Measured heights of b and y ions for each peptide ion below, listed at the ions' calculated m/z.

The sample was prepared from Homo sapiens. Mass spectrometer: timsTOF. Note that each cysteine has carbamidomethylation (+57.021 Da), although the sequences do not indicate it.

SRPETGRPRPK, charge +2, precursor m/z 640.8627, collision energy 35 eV
<peaks>
m/z 244.140 intensiteit 1000 <b(2)>
m/z 470.236 intensiteit 833 <b(4)>
m/z 497.319 intensiteit 594 <y(4)>
m/z 784.406 intensiteit 500 <b(7)>
m/z 881.459 intensiteit 104 <b(8)>
m/z 1037.585 intensiteit 219 <y(9)>
</peaks>

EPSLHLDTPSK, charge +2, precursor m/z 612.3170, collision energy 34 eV
<peaks>
m/z 331.198 intensiteit 527 <y(3)>
m/z 427.219 intensiteit 1000 <b(4)>
m/z 432.245 intensiteit 954 <y(4)>
m/z 547.272 intensiteit 550 <y(5)>
m/z 564.278 intensiteit 183 <b(5)>
m/z 660.356 intensiteit 366 <y(6)>
m/z 677.362 intensiteit 817 <b(6)>
m/z 797.415 intensiteit 473 <y(7)>
m/z 990.489 intensiteit 84 <b(9)>
m/z 997.531 intensiteit 771 <y(9)>
m/z 1094.584 intensiteit 420 <y(10)>
</peaks>

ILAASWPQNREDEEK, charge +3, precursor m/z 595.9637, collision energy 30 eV
<peaks>
m/z 298.213 intensiteit 68 <b(3)>
m/z 405.198 intensiteit 857 <y(3)>
m/z 572.765 intensiteit 564 <y(9)^2>
m/z 709.321 intensiteit 1000 <y(11)^2>
m/z 744.839 intensiteit 602 <y(12)^2>
m/z 780.358 intensiteit 827 <y(13)^2>
m/z 836.900 intensiteit 654 <y(14)^2>
m/z 919.412 intensiteit 278 <y(7)>
m/z 1047.470 intensiteit 654 <y(8)>
m/z 1144.523 intensiteit 68 <y(9)>
</peaks>

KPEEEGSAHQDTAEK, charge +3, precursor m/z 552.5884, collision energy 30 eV
<peaks>
m/z 414.696 intensiteit 682 <y(7)^2>
m/z 547.249 intensiteit 636 <b(10)^2>
m/z 651.284 intensiteit 651 <y(12)^2>
m/z 670.304 intensiteit 303 <b(6)>
m/z 715.805 intensiteit 424 <y(13)^2>
m/z 755.326 intensiteit 1000 <b(14)^2>
m/z 764.332 intensiteit 462 <y(14)^2>
m/z 828.373 intensiteit 667 <b(8)>
m/z 828.385 intensiteit 182 <y(7)>
m/z 1043.475 intensiteit 288 <y(10)>
</peaks>

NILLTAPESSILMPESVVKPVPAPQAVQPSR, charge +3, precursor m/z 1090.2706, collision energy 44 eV
<peaks>
m/z 341.218 intensiteit 1000 <b(3)>
m/z 555.350 intensiteit 524 <b(5)>
m/z 626.387 intensiteit 845 <b(6)>
m/z 943.528 intensiteit 571 <y(18)^2>
m/z 1050.569 intensiteit 548 <y(10)>
m/z 1322.212 intensiteit 976 <y(25)^2>
m/z 1464.797 intensiteit 857 <y(28)^2>
</peaks>

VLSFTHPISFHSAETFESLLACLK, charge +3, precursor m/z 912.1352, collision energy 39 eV
<peaks>
m/z 213.160 intensiteit 525 <b(2)>
m/z 420.228 intensiteit 513 <y(3)>
m/z 491.265 intensiteit 329 <y(4)>
m/z 604.349 intensiteit 424 <y(5)>
m/z 633.835 intensiteit 291 <b(11)^2>
m/z 677.351 intensiteit 677 <b(12)^2>
m/z 685.367 intensiteit 291 <b(6)>
m/z 691.355 intensiteit 342 <y(12)^2>
m/z 712.870 intensiteit 279 <b(13)^2>
m/z 717.433 intensiteit 323 <y(6)>
m/z 734.871 intensiteit 519 <y(13)^2>
m/z 777.391 intensiteit 538 <b(14)^2>
m/z 804.465 intensiteit 177 <y(7)>
m/z 827.915 intensiteit 399 <b(15)^2>
m/z 901.449 intensiteit 487 <b(16)^2>
m/z 920.451 intensiteit 1000 <y(16)^2>
m/z 933.507 intensiteit 677 <y(8)>
m/z 1025.519 intensiteit 323 <y(18)^2>
m/z 1080.576 intensiteit 475 <y(9)>
m/z 1122.570 intensiteit 297 <b(20)^2>
m/z 1181.623 intensiteit 310 <y(10)>
m/z 1261.623 intensiteit 291 <y(22)^2>
m/z 1310.666 intensiteit 354 <y(11)>
</peaks>

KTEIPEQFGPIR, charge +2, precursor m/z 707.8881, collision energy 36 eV
<peaks>
m/z 472.277 intensiteit 714 <b(4)>
m/z 589.346 intensiteit 837 <y(5)>
m/z 698.372 intensiteit 367 <b(6)>
m/z 717.404 intensiteit 571 <y(6)>
m/z 846.447 intensiteit 653 <y(7)>
m/z 943.500 intensiteit 1000 <y(8)>
m/z 1056.584 intensiteit 408 <y(9)>
m/z 1185.626 intensiteit 643 <y(10)>
m/z 1286.674 intensiteit 408 <y(11)>
</peaks>

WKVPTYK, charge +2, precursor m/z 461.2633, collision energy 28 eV
<peaks>
m/z 411.224 intensiteit 520 <y(3)>
m/z 414.250 intensiteit 380 <b(3)>
m/z 508.277 intensiteit 1000 <y(4)>
m/z 607.345 intensiteit 589 <y(5)>
m/z 735.440 intensiteit 520 <y(6)>
</peaks>

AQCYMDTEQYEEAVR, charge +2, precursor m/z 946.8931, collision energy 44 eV
<peaks>
m/z 345.224 intensiteit 652 <y(3)>
m/z 360.134 intensiteit 536 <b(3)>
m/z 474.267 intensiteit 447 <y(4)>
m/z 523.197 intensiteit 357 <b(4)>
m/z 603.310 intensiteit 428 <y(5)>
m/z 654.237 intensiteit 339 <b(5)>
m/z 766.373 intensiteit 706 <y(6)>
m/z 870.312 intensiteit 1000 <b(7)>
m/z 894.432 intensiteit 482 <y(7)>
m/z 999.355 intensiteit 562 <b(8)>
m/z 1023.474 intensiteit 268 <y(8)>
m/z 1124.522 intensiteit 581 <y(9)>
m/z 1127.413 intensiteit 89 <b(9)>
m/z 1239.549 intensiteit 232 <y(10)>
m/z 1370.589 intensiteit 277 <y(11)>
m/z 1533.653 intensiteit 188 <y(12)>
</peaks>

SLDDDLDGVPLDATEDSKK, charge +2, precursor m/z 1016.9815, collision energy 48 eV
<peaks>
m/z 316.150 intensiteit 381 <b(3)>
m/z 362.240 intensiteit 116 <y(3)>
m/z 477.267 intensiteit 302 <y(4)>
m/z 546.204 intensiteit 251 <b(5)>
m/z 659.288 intensiteit 186 <b(6)>
m/z 707.357 intensiteit 214 <y(6)>
m/z 774.315 intensiteit 181 <b(7)>
m/z 778.394 intensiteit 186 <y(7)>
m/z 831.337 intensiteit 1000 <b(8)>
m/z 893.421 intensiteit 195 <y(8)>
m/z 930.405 intensiteit 470 <b(9)>
m/z 1103.558 intensiteit 340 <y(10)>
m/z 1202.626 intensiteit 228 <y(11)>
m/z 1259.648 intensiteit 307 <y(12)>
</peaks>

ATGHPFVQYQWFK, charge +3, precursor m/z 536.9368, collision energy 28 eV
<peaks>
m/z 294.181 intensiteit 959 <y(2)>
m/z 367.172 intensiteit 569 <b(4)>
m/z 480.261 intensiteit 179 <y(3)>
m/z 608.319 intensiteit 504 <y(4)>
m/z 611.294 intensiteit 415 <b(6)>
m/z 690.348 intensiteit 1000 <y(10)^2>
m/z 710.362 intensiteit 561 <b(7)>
m/z 771.382 intensiteit 780 <y(5)>
m/z 899.441 intensiteit 423 <y(6)>
</peaks>